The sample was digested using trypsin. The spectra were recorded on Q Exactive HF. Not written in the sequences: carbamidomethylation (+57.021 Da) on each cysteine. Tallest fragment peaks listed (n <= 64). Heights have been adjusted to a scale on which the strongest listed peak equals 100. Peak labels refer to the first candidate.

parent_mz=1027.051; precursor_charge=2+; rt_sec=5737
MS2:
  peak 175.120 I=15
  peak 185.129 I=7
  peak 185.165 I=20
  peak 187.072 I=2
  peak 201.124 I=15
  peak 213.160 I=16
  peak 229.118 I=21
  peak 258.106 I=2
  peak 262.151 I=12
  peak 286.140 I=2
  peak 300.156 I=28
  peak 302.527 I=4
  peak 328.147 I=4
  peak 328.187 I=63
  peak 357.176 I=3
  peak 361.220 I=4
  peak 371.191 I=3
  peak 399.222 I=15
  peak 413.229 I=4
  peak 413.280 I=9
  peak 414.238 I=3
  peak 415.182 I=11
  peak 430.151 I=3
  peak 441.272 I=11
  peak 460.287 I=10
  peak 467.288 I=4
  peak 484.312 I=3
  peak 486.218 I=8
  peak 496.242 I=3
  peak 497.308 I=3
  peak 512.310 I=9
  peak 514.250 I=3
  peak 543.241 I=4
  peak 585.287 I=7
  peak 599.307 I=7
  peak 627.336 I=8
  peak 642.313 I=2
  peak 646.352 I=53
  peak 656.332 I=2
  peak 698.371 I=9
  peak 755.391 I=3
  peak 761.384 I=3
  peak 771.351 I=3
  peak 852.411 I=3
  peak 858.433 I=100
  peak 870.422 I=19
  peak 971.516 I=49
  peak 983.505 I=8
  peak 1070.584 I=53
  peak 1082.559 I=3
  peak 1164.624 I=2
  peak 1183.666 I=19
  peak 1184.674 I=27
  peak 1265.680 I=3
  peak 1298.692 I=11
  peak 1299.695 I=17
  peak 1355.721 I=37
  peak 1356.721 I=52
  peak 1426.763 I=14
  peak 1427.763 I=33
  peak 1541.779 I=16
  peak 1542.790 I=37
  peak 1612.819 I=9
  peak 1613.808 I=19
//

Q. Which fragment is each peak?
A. 175.120 -> y1 | 262.151 -> y2 | 361.220 -> y3 | 460.287 -> y4 | 646.352 -> y6 | 761.384 -> y7 | 858.433 -> y8 | 971.516 -> y9 | 1070.584 -> y10 | 1183.666 -> y11 | 1298.692 -> y12 | 1355.721 -> y13 | 1426.763 -> y14 | 1541.779 -> y15 | 1612.819 -> y16 | 213.160 -> b2 | 328.187 -> b3 | 441.272 -> b4 | 512.310 -> b5 | 627.336 -> b6 | 698.371 -> b7 | 755.391 -> b8 | 870.422 -> b9 | 983.505 -> b10 | 852.411 -> b9-H2O | 185.165 -> a2 | 484.312 -> a5 | 185.129 -> internal-LA | 187.072 -> internal-AD | 201.124 -> internal-DL-CO | 229.118 -> internal-DL | 286.140 -> internal-GDI | 300.156 -> internal-DLA | 357.176 -> internal-AGDI | 371.191 -> internal-LADA | 399.222 -> internal-VDLA | 415.182 -> internal-DLAD | 1184.674 -> y11 isotope | 1356.721 -> y13 isotope

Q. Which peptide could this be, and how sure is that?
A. LVDLADAGDIVLPDGEVVSR
Match probability: 0.90
Next best: nothing close

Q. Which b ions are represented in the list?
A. b2, b3, b4, b5, b6, b7, b8, b9 and b10.